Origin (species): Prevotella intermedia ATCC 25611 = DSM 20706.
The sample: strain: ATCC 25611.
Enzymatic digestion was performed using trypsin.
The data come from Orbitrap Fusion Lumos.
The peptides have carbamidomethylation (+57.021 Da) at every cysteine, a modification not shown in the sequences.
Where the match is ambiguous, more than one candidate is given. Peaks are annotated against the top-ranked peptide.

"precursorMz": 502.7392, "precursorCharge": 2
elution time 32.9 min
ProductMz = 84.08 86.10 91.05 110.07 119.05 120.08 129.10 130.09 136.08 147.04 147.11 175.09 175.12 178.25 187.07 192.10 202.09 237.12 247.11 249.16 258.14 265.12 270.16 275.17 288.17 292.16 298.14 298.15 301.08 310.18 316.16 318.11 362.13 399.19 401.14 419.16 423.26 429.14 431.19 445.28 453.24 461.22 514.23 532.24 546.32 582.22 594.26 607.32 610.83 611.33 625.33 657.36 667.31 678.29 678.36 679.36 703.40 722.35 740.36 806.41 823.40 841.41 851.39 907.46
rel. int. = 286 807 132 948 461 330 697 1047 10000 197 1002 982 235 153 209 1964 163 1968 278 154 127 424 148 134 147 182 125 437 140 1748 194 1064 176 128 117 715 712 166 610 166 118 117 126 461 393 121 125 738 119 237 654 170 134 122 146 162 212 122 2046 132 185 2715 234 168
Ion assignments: imm. K-NH3 84.08, imm. L/I 86.10, y1-H2O 129.10, y1-NH3 130.09, imm. Y 136.08, y1 147.11, a2 237.12, b2-H2O 247.11, b2 265.12, W[Oxidation]L-CO internal 288.17, y2-H2O 292.16, y2 310.18, W[Oxidation]L internal 316.16, DW[Oxidation] internal 318.11, b3-H2O 362.13, TDW[Oxidation]-H2O internal 401.14, TDW[Oxidation] internal 419.16, y3 423.26, DW[Oxidation]L internal 431.19, TDW[Oxidation]L internal 532.24, b4 582.22, DW[Oxidation]LY internal 594.26, y4-H2O 607.32, y4 625.33, y5-H2O 722.35, y5 740.36, y6-H2O 823.40, y6 841.41
Sequence: YTDW[Oxidation]LYK
Conf.: highly likely, 90%
Mods: oxidation on W4 | Monoisotopic mass: 1003.4651 Da | Precursor mass error: -1.2 ppm | Bond coverage: 6 of 6